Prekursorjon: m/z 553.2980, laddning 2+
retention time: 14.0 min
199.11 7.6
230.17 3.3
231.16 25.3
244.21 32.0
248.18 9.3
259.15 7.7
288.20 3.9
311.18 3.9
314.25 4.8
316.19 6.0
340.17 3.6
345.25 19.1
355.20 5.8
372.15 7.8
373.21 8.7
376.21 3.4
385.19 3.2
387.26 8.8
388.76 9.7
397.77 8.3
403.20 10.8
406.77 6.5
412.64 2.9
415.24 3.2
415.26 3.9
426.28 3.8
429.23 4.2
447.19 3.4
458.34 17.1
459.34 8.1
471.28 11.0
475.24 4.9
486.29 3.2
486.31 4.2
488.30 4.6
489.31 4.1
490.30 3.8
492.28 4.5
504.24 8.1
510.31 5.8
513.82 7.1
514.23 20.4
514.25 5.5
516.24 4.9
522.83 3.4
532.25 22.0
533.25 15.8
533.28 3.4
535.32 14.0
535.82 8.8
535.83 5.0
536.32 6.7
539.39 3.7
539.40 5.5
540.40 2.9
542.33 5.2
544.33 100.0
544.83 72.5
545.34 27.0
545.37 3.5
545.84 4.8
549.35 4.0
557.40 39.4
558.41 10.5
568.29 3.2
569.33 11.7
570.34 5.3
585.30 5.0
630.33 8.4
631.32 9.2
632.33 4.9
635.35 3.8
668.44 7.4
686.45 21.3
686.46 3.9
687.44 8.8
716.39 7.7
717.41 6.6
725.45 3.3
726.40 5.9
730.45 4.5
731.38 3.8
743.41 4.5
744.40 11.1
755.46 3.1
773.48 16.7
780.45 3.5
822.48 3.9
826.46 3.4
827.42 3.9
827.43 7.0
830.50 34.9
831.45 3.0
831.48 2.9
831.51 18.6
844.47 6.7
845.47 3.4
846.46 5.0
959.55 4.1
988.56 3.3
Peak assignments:
| m/z | ion |
|---|---|
| 244.21 | y2 |
| 248.18 | a2 |
| 259.15 | b2-NH3 |
| 316.19 | b3-NH3 |
| 345.25 | y3 |
| 387.26 | y7 2+ |
| 403.20 | b4-NH3 |
| 458.34 | y4 |
| 532.25 | b5-NH3 |
| 539.40 | y5-H2O |
| 544.33 | prec-H2O 2+ |
| 549.35 | b5 |
| 557.40 | y5 |
| 558.41 | y5 13C |
| 630.33 | b6-H2O |
| 631.32 | b6-NH3 |
| 632.33 | b6-NH3 13C |
| 668.44 | y6-H2O |
| 686.45 | y6 |
| 743.41 | b7-H2O |
| 744.40 | b7-NH3 |
| 755.46 | y7-H2O |
| 773.48 | y7 |
| 830.50 | y8 |
| 831.45 | y8 13C |
| 844.47 | b8-H2O |
Best match: QFGSEVLTPK
Estimated probability: 99%
Error: -0.1 ppm; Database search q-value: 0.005; Species: Saccharomyces cerevisiae; Termini: one end was not made by the enzyme

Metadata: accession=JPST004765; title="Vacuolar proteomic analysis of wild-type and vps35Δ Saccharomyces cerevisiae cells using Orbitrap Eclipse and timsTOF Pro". Source organism: Saccharomyces cerevisiae. Conditions of this sample: strain: BY4741; material: isolated vacuoles; genotype: wild type; time: stationary phase. Protease for the digest: trypsin. Low-resolution MS/MS; allow 0.5 m/z on fragment masses.